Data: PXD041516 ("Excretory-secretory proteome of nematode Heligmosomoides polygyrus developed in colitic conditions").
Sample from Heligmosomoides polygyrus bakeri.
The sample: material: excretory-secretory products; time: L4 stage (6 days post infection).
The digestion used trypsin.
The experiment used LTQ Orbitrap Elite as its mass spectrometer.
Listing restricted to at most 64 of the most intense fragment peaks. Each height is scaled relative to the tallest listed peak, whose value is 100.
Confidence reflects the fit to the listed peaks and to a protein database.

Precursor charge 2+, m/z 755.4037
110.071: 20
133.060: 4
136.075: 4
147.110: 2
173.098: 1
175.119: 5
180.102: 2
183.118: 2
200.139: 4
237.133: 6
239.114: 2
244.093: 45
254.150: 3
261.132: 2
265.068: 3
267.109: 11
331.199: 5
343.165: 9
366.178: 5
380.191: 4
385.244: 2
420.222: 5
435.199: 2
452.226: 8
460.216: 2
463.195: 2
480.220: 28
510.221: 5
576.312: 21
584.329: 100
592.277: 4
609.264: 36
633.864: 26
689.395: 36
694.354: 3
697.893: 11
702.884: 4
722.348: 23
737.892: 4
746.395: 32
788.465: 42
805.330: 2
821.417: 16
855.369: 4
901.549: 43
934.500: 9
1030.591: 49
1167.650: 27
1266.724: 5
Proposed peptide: DQVHEIVLVGGSTR
Probability: 0.99
Lower-ranked matches: none in contention
Modifications: none | Chemical formula: C64H108N20O22 | Monoisotopic mass: 1508.7947 Da | Precursor mass error: -1.2 ppm | Share of listed intensity explained: 91% | Bonds covered: 10 of 13 | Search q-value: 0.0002 | From protein: Heat shock protein 70 (HPBE_LOCUS7142, A0A183FJF4) | Stretches of unproven order: V9-G10, G11-T13
Annotated peaks: [(110.071, "imm. H"), (175.119, "y1"), (237.133, "int. VH"), (239.114, "int. HE-CO"), (244.093, "b2"), (267.109, "int. HE"), (343.165, "b3"), (366.178, "int. VHE"), (380.191, "int. HEI"), (420.222, "y4"), (452.226, "a4"), (460.216, "y5-NH3"), (463.195, "b4-NH3"), (480.220, "b4"), (576.312, "y6"), (584.329, "y11++"), (609.264, "b5"), (633.864, "y12++"), (689.395, "y7"), (694.354, "a6"), (697.893, "y13++"), (722.348, "b6"), (746.395, "prec-H2O++"), (788.465, "y8"), (821.417, "b7"), (901.549, "y9"), (934.500, "b8"), (1030.591, "y10"), (1167.650, "y11"), (1266.724, "y12")]